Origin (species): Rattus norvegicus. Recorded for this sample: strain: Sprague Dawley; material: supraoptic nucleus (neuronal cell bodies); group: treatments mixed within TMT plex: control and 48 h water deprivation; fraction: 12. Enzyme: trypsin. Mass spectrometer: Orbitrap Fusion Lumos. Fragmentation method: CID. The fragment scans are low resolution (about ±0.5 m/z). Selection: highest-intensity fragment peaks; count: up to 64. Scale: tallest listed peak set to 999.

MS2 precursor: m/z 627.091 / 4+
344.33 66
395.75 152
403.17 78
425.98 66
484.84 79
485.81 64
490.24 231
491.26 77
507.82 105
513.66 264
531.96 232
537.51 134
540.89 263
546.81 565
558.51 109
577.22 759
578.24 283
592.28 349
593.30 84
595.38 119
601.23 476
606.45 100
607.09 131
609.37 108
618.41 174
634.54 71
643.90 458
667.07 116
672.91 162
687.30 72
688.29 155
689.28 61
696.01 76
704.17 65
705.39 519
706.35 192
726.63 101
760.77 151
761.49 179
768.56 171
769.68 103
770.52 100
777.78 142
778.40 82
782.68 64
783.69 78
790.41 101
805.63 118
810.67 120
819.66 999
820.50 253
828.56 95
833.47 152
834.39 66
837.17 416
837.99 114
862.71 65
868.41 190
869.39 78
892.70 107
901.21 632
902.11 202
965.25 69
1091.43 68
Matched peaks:
- 403.17: y3
- 490.24: y4
- 491.26: y4 isotope
- 546.81: b12 3+
- 558.51: y14 3+
- 577.22: y5
- 578.24: y5 isotope
- 592.28: b3
- 593.30: b3 isotope
- 601.23: y15 3+ or b13 3+
- 643.90: b14 3+
- 687.30: y6-H2O
- 688.29: y6-NH3
- 689.28: y6-NH3 isotope
- 705.39: b4 or y6
- 726.63: b10 2+
- 768.56: y13 2+
- 810.67: b12-H2O 2+
- 819.66: b12 2+
- 833.47: b5
- 834.39: b5 isotope
- 837.17: y14 2+
- 868.41: y7
- 869.39: y7 isotope
- 901.21: b13 2+ or y15 2+
- 965.25: b14 2+
Top candidate: [TMTpro]-SSILQHERPVSVYQSSIDR
Certainty: confident
Elemental formula: C102[13C]7H178N30[15N]2O35
Monoisotopic mass: 2504.3308 Da
Explained intensity: 60%
Cleavages seen: 8 of 18
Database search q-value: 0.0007
From protein: Sorbin and SH3 domain-containing protein 2 (Sorbs2, O35413)
Residues: 315-333
Taxon: Rattus norvegicus
Neutral mass: 2504.335 Da
Order not fixed by the main ion series: S1-I3, L4-Q5, E7-V10, S11-V12, Y13-Q14, I17-R19